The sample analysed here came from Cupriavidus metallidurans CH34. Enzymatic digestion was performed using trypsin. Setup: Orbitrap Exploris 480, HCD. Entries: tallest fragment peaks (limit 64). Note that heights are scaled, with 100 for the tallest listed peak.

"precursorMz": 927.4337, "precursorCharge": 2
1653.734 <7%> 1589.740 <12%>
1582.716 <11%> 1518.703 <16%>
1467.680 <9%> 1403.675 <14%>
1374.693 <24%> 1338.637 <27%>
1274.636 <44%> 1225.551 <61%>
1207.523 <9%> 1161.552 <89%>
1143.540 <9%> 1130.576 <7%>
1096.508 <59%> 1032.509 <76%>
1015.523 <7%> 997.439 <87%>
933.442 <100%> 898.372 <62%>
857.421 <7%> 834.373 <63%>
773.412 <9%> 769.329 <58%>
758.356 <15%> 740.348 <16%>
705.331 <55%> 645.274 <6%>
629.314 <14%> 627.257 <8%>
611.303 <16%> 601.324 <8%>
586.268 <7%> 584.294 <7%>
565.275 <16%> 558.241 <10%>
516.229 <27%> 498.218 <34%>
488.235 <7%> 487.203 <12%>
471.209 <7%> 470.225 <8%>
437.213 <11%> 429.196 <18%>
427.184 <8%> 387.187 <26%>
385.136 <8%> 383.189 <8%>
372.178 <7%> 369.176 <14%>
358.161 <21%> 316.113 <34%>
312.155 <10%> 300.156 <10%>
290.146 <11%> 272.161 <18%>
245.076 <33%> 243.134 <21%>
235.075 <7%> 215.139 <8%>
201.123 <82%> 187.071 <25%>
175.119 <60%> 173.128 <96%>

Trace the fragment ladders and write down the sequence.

The precursor ion at m/z 927.4337 carries charge 2+, so its neutral mass is 1852.853 Da.

The y series goes from the C-terminus, and its starting value is water plus a proton (19.018):
y1 175.119: +156.101 = R
y2 290.146: +115.027 = D
y3 437.213: +147.067 = F
y4 565.275: +128.062 = Q
y6 769.329: +204.054 = perhaps G + M(+15.99) (order unknown)
y7 898.372: +129.043 = E
y8 997.439: +99.067 = V
y9 1096.508: +99.069 = V
y10 1225.551: +129.043 = E
y11 1338.637: +113.086 = L/I
y12 1467.680: +129.043 = E
y13 1582.716: +115.036 = D
y14 1653.734: +71.018 = A
From the final y ion to the full peptide (MH+): 200.13 = perhaps L/I + S, or T + V (order unknown)

b series, N-terminal end first, starting from the mass of a proton (1.007):
b2 201.123: +200.116 = perhaps L/I + S, or T + V (order unknown)
b3 272.161: +71.038 = A
b4 387.187: +115.026 = D
b5 516.229: +129.042 = E
b6 629.314: +113.085 = L/I
b7 758.356: +129.042 = E
b8 857.421: +99.065 = V

These steps get as far as (200.116 Da)ADELEVVE(204.054 Da)QFDR, leaving the gaps open. Mass does not tell L from I, so L stands for either.

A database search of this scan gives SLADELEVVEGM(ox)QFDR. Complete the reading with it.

SL weighs 200.116, for the gap of 200.116.
GM(ox) weighs 204.057, for the gap of 204.054.
Peptide mass: 1852.851 Da (calculated).

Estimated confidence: 99%
Labelled peaks:
173.128 a2
175.119 y1
187.071 int. AD
201.123 b2
215.139 int. EL-CO
243.134 int. EL
245.076 int. DE
272.161 b3
290.146 y2
300.156 int. LAD
316.113 int. ADE
358.161 int. DEL
369.176 b4-H2O
372.178 int. ELE
387.187 b4
429.196 int. LADE
437.213 y3
487.203 int. DELE
488.235 a5
498.218 b5-H2O
516.229 b5
565.275 y4
611.303 b6-H2O
629.314 b6
705.331 y6-CH4SO
740.348 b7-H2O
758.356 b7
769.329 y6
834.373 y7-CH4SO
857.421 b8
898.372 y7
933.442 y8-CH4SO
997.439 y8
1032.509 y9-CH4SO
1096.508 y9
1161.552 y10-CH4SO
1225.551 y10
1274.636 y11-CH4SO
1338.637 y11
1403.675 y12-CH4SO
1467.680 y12
1518.703 y13-CH4SO
1582.716 y13
1589.740 y14-CH4SO
1653.734 y14